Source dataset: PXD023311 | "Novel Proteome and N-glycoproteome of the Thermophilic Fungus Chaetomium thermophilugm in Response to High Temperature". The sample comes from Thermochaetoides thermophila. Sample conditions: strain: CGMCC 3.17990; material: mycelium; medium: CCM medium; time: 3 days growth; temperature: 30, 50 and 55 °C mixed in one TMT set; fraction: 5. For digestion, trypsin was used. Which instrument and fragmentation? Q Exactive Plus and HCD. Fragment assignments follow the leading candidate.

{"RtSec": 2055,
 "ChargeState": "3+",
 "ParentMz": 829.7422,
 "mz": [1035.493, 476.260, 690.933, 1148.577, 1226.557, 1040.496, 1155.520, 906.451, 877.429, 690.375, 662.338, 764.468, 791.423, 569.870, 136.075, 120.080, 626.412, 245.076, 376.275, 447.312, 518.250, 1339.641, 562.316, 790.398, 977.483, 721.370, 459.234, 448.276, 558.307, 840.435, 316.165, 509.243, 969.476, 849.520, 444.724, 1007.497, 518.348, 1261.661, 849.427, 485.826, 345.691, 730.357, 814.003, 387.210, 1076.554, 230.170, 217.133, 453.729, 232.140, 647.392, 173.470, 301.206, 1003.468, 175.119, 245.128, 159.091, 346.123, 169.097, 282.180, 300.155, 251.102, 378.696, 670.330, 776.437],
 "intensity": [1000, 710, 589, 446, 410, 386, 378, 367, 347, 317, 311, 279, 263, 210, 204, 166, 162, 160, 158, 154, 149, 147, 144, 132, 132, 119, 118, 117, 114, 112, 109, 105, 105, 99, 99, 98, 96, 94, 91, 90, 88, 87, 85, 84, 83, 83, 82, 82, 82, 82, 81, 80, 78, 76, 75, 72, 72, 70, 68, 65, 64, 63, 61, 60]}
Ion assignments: 120.08 F immonium; 136.08 Y immonium; 159.09 W immonium; 175.12 y(1); 217.13 internal-PF-CO; 230.17 whole tag; 232.14 y(2); 245.08 internal-DE; 245.13 internal-PF; 251.10 internal-YS; 300.16 internal-LAD; 301.21 b(1); 346.12 internal-TDE; 448.28 b(2); 459.23 y(4)-NH3; 476.26 y(4); 562.32 b(3); 662.34 y(5); 670.33 y(11)^2; 690.38 b(4); 790.40 y(6); 791.42 b(5); 877.43 y(7); 906.45 b(6); 1007.50 a(7); 1035.49 b(7); 1040.50 y(8); 1148.58 b(8); 1155.52 y(9); 1226.56 y(10); 1261.66 b(9); 1339.64 y(11)
Call: [+229.1629]-AFNQTDELLADYSQWPFGR (prob. 0.99)
Mods: a TMT 6/10/11-plex tag on the N-terminus; Explained intensity: 64%; Protein match: Vacuolar protein sorting-associated protein 74 (CTHT_0017380, G0S2I8); Species: Chaetomium thermophilum; Order taken from the database: P16-F17